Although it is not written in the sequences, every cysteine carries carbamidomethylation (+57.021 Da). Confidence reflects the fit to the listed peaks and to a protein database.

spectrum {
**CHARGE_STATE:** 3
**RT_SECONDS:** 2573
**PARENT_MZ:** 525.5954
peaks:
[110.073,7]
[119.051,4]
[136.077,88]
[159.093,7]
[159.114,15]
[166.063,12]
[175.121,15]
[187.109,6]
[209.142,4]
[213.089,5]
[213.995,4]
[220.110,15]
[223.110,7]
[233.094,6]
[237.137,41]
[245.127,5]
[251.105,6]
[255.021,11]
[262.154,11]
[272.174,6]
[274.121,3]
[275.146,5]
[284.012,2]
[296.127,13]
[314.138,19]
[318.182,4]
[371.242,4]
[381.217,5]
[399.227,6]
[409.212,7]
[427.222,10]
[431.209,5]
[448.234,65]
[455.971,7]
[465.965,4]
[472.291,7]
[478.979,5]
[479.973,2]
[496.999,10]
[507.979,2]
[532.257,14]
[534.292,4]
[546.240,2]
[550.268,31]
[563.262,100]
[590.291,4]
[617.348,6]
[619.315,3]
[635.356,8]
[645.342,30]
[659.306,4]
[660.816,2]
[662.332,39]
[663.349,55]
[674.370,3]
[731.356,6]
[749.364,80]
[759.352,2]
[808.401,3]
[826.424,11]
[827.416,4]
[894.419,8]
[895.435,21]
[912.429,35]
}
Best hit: VHPDTIYSVDWSR
P(correct): 99%
Also possible: -
Molecular formula: C71H103N19O22
Monoisotopic mass: 1573.7525 Da
Precursor mass error: +7.5 ppm
Bond coverage: 9 of 12
Observed mass: 1573.764 Da
Annotated peaks: y1 175.121, y2 262.154, y3 448.234, y4 563.262, y5 662.332, y6 749.364, y7 912.429, b2 237.137, b5 550.268, b6 663.349, b7 826.424, y2-NH3 245.127, y4-NH3 546.240, y6-H2O 731.356, y7-H2O 894.419, y11-H2O(2+) 660.816, b4-H2O 431.209, b5-H2O 532.257, b6-H2O 645.342, b7-H2O 808.401, b8-H2O 895.435, a2 209.142, a6 635.356, internal SV-CO 159.114, internal SV 187.109, internal PD 213.089, internal YS-CO 223.110, internal YS-H2O 233.094, internal YS 251.105, internal WS 274.121, internal PDT-H2O 296.127, internal PDT 314.138, internal PDTI 427.222, internal PDTIY 590.291, imm(H) 110.073, imm(Y) 136.077, imm(W) 159.093

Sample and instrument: The sample was sourced from Homo sapiens. The peptide ions were fragmented by HCD.